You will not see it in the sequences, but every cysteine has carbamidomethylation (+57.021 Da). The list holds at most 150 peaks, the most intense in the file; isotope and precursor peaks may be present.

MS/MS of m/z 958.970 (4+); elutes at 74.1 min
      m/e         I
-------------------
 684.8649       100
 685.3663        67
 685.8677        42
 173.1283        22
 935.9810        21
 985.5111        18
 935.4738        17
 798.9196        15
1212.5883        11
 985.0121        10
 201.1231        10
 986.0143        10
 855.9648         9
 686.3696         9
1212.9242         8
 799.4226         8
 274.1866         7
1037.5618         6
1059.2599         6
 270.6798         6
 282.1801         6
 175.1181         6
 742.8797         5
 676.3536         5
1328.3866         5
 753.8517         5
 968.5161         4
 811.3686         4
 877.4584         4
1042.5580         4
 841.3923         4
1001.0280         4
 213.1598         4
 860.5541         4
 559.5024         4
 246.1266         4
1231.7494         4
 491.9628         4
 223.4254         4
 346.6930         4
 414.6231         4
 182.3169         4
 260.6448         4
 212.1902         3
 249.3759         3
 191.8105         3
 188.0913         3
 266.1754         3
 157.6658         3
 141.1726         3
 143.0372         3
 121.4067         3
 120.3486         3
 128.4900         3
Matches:
  TVEDNGMLRFEVDNMIVCLIDPNTAPLSEREVR	probable, 90%
Mods: only the fixed ones
Monoisotopic mass: 3831.8594 Da
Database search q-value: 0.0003
Precursor neutral mass: 3831.851 Da
Fragment assignments:
m/z 684.8649: y12++
m/z 685.3663: y12++ isotope
m/z 685.8677: y12++ 2nd isotope
m/z 173.1283: a2+
m/z 935.9810: y16++ isotope
m/z 985.5111: y17++ isotope
m/z 935.4738: y16++
m/z 798.9196: y14++
m/z 985.0121: y17++
m/z 201.1231: b2+
m/z 986.0143: y17++ 2nd isotope
m/z 686.3696: y12++ 3rd isotope
m/z 799.4226: y14++ isotope
m/z 274.1866: y2+
m/z 282.1801: APL internal
m/z 175.1181: y1+
m/z 676.3536: y12-NH3++
m/z 753.8517: b13++
m/z 968.5161: y8-NH3+
m/z 213.1598: IV internal

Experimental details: The digest was prepared with trypsin. What were the spectra measured on? Q Exactive.